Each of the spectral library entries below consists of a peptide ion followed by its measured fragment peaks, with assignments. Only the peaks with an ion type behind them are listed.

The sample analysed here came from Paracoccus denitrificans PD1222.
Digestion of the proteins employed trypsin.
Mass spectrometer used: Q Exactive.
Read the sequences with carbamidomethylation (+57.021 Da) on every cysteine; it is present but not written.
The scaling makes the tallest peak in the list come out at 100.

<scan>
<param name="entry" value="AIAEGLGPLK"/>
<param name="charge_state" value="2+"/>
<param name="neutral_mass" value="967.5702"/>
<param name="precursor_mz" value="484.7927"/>
<x>70.066 84.082 86.097 127.087 129.103 130.087 147.113 155.082 157.134 173.093 185.129 201.087 228.135 256.166 258.108 357.251 414.272 584.377 713.419 784.457</x>
<rel_int>39 6 100 2 7 5 13 2 96 5 32 4 2 4 2 15 12 12 6 37</rel_int>
<ann>"Imm-P" "Imm-K-NH3" "Imm-L/I" "GP-CO internal" "y1-H2O+" "y1-NH3+" "y1+" "GP internal" "a2+" "AE-CO internal" "b2+" "AE internal" "GLG internal" "b3+" "AEG internal" "y3+" "y4+" "y6+" "y7+" "y8+"</ann>
</scan>
P(correct): 0.99

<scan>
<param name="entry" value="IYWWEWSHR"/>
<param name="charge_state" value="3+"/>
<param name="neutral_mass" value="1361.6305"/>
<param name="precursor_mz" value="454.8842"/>
<x>110.072 112.087 136.076 159.092 175.119 249.160 277.155 312.179 322.154 345.172 350.151 373.165 399.211 442.196 450.710 502.212 535.238 585.290 714.332 900.415</x>
<rel_int>10 3 100 71 28 37 5 9 17 12 11 4 24 4 4 3 4 31 40 40</rel_int>
<ann>"Imm-H" "Imm-R-NH3" "Imm-Y" "Imm-W" "y1+" "a2+" "b2+" "y2+" "YW-CO internal" "WW-CO internal" "YW internal" "WW internal" "y3+" "y6-NH3++" "y6++" "WWE internal" "y7-NH3++" "y4+" "y5+" "y6+"</ann>
</scan>
P(correct): 0.99

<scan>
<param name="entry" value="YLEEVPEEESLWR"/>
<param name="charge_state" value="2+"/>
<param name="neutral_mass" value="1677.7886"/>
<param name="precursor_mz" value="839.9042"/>
<x>136.076 175.119 201.125 215.139 227.103 229.118 231.098 241.082 243.135 249.160 259.093 277.155 340.150 356.146 358.161 372.177 406.198 471.245 507.244 523.251 535.241 561.314 606.313 634.307 690.361 819.400 948.440 1027.476 1028.473 1045.496 1144.564 1273.605 1402.650</x>
<rel_int>28 9 2 3 3 3 3 6 8 33 16 25 5 1 10 9 10 3 5 7 16 6 4 1 3 5 4 1 1 100 11 9 10</rel_int>
<ann>"Imm-Y" "y1+" "SL internal" "LE-CO internal" "PE internal" "EV internal" "EE-CO internal" "EE-H2O internal" "LE internal" "a2+" "EE internal" "b2+" "EEV-H2O internal" "PEE internal" "EEV internal" "LEE internal" "b3+" "LEEV internal" "a4+" "y8++" "b4+" "y4+" "a5+" "b5+" "y5+" "y6+" "y7+" "y8-H2O+" "y8-NH3+" "y8+" "y9+" "y10+" "y11+"</ann>
</scan>
P(correct): 0.99

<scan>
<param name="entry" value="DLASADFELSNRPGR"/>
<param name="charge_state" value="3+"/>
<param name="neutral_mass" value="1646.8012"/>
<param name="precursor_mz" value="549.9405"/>
<x>120.081 131.082 159.077 175.119 201.124 211.107 229.118 235.108 263.104 274.103 277.118 300.155 329.193 400.231 464.753 538.287 595.800 631.318 665.832 669.343 674.834 701.348 710.353 782.428 911.466</x>
<rel_int>5 3 4 10 100 2 32 2 2 3 3 5 9 6 2 25 9 13 2 5 35 7 51 3 2</rel_int>
<ann>"Imm-F" "AS-CO internal" "AS internal" "y1+" "a2+" "b2-H2O+" "b2+" "DF-CO internal" "DF internal" "SAD internal" "FE internal" "b3+" "y3+" "y7++" "y8++" "y9++" "y10++" "y11++" "y12-H2O++" "y6-NH3+" "y12++" "y13-H2O++" "y13++" "y7-NH3+" "y8-NH3+"</ann>
</scan>
P(correct): 0.99

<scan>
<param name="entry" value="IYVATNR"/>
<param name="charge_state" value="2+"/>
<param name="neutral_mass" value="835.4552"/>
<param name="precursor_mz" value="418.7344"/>
<x>72.082 74.061 86.097 112.087 136.076 143.118 155.082 158.093 171.113 173.092 175.119 249.160 272.136 277.155 390.209 444.221 461.249 560.315 723.379</x>
<rel_int>32 9 100 2 52 2 2 2 2 1 17 47 3 16 3 2 19 47 13</rel_int>
<ann>"Imm-V" "Imm-T" "Imm-L/I" "Imm-R-NH3" "Imm-Y" "VA-CO internal" "AT-H2O internal" "y1-NH3+" "VA internal" "AT internal" "y1+" "a2+" "y2-NH3+" "b2+" "y3+" "y4-NH3+" "y4+" "y5+" "y6+"</ann>
</scan>
P(correct): 0.99

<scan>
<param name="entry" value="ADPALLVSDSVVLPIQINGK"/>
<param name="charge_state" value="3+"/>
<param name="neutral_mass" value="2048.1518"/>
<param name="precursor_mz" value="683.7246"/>
<x>141.102 147.114 169.098 171.150 183.150 185.165 187.071 199.145 211.145 213.159 242.150 282.181 284.125 318.178 339.204 355.162 385.231 395.266 431.258 468.247 494.336 542.296 559.320 581.325 672.406 680.401 752.439 769.457 882.550 883.539 969.496 1050.535</x>
<rel_int>3 5 16 6 22 10 5 5 10 3 4 17 12 16 29 11 32 13 10 15 9 4 18 21 11 15 6 100 20 5 4 4</rel_int>
<ann>"PA-CO internal" "y1+" "PA internal" "VV-CO internal" "LP-CO internal" "LV-CO internal" "b2+" "VV internal" "LP internal" "LV internal" "IQ internal" "PAL internal" "b3+" "y3+" "PIQ internal" "b4+" "y7++" "PALL internal" "y4+" "b5+" "PALLV internal" "y5-NH3+" "y5+" "b6+" "y6+" "b7+" "y7-NH3+" "y7+" "y8+" "y17++" "b10+" "b11-H2O+"</ann>
</scan>
P(correct): 0.99